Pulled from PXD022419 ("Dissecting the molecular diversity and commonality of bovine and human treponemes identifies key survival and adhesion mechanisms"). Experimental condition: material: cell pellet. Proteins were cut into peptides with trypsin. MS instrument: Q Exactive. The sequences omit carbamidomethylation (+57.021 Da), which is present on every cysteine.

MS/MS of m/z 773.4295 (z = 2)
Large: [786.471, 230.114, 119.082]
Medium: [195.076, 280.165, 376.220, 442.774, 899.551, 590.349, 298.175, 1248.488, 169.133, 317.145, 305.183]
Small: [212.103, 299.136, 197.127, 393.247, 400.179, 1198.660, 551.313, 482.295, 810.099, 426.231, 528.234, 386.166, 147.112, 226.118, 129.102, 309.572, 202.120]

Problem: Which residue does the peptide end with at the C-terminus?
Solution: Lysine, symbol K.

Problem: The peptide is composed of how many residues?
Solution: 16 residues long.

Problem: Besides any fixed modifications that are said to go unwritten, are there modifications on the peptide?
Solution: Nope.

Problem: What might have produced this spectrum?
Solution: TQSSAATIPVTLASAK
Assignment confidence: 99%

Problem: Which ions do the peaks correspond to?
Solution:
ion	m/z
y1-H2O	129.102
y1	147.112
internal PV-CO	169.133
internal PV	197.127
a2	202.120
b2-H2O	212.103
b2	230.114
internal PVT-H2O	280.165
internal PVT	298.175
b3-H2O	299.136
y3	305.183
b3	317.145
y4	376.220
b4-H2O	386.166
internal PVTLA	482.295
b6-H2O	528.234
y6	590.349
y8	786.471
y9	899.551

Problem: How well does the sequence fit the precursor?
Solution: m/z calculated: 773.4278. Resulting error: +2.2 ppm.

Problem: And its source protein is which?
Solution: Uncharacterized protein (HMPREF9195_00292, A0AA87NN61, Treponema medium), residues 253 to 268.

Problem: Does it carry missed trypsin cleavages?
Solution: Count: 0.

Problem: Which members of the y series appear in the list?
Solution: y1, y3, y4, y6, y8 and y9.